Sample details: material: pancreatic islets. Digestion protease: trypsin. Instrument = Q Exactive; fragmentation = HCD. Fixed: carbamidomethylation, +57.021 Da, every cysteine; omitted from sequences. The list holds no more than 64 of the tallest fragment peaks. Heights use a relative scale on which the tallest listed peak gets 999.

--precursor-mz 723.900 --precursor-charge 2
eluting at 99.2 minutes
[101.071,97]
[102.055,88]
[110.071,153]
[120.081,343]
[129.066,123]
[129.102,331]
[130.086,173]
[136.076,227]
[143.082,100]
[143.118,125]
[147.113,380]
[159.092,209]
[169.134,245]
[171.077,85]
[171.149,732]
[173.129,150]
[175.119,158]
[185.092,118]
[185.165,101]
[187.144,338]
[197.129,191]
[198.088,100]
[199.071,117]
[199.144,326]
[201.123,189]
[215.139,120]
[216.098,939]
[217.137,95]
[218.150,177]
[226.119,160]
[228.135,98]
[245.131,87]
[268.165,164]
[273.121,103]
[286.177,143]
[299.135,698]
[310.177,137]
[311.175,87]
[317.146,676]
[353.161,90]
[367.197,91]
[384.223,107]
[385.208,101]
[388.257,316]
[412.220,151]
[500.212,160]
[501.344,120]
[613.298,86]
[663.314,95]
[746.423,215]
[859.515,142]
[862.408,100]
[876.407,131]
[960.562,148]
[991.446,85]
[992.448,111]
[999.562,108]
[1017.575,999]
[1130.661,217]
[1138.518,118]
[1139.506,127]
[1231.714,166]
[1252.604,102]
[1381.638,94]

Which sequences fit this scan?
TNTIGTLNMLGLAK
Estimated probability: 99%
Alternative assignments: none found

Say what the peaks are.
129.102 [y1-18]; 130.086 [y1-17]; 147.113 [y1]; 187.144 [int(TI-28)]; 197.129 [int(TI-18)]; 198.088 [b2-18]; 199.071 [b2-17]; 201.123 [y2-17]; 215.139 [int(TI)]; 216.098 [b2]; 217.137 [int(ML-28)]; 218.150 [y2]; 228.135 [int(LN)]; 245.131 [int(ML)]; 299.135 [b3-18]; 317.146 [b3]; 388.257 [y4]; 412.220 [b4-18]; 501.344 [y5]; 746.423 [y7]; 859.515 [y8]; 960.562 [y9]; 999.562 [y10-18]; 1017.575 [y10]; 1130.661 [y11]; 1231.714 [y12]

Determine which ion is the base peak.
m/z 1017.575, ion y10, the last 10 residues (GTLNMLGLAK), charge 1+.

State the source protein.
UDP-glucuronic acid decarboxylase 1 (UXS1, Q8NBZ7, Homo sapiens), residues 178 to 191 (other genes whose proteins hold it: 1).

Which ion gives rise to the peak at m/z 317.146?
m/z 317.146 = b3; the first 3 residues (TNT), charge 1+.

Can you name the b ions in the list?
b2 and b3.